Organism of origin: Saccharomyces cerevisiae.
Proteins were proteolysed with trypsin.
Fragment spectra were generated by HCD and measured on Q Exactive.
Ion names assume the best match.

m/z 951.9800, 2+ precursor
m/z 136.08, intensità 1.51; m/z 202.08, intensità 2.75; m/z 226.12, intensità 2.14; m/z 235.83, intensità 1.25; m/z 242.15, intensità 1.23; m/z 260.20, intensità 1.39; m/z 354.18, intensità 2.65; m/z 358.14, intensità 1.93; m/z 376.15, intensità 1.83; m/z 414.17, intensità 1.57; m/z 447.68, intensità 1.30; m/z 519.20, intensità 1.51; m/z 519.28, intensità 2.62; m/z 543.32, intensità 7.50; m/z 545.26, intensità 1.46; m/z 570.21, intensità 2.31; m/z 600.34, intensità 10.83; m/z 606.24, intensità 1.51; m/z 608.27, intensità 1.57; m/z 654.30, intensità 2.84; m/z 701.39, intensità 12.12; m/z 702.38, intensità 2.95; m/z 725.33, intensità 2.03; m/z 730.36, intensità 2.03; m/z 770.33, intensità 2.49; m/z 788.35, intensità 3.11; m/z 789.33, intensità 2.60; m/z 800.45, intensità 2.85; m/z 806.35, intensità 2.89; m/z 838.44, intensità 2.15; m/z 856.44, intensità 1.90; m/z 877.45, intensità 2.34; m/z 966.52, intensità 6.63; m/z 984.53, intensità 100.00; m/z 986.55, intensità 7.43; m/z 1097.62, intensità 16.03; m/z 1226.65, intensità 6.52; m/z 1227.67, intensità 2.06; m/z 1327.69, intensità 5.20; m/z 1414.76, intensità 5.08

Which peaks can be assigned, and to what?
{"202.08": "int SN", "260.20": "y_2", "376.15": "int SSSN", "543.32": "y_5", "600.34": "y_6", "701.39": "y_7", "788.35": "b_8-H2O", "789.33": "b_8-NH3", "800.45": "y_8", "806.35": "b_8", "966.52": "y_10-H2O", "984.53": "y_10", "1097.62": "y_11", "1226.65": "y_12", "1327.69": "y_13", "1414.76": "y_14"}

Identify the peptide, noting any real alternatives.
ISSSNSTEIPSVTGPDALK (confident)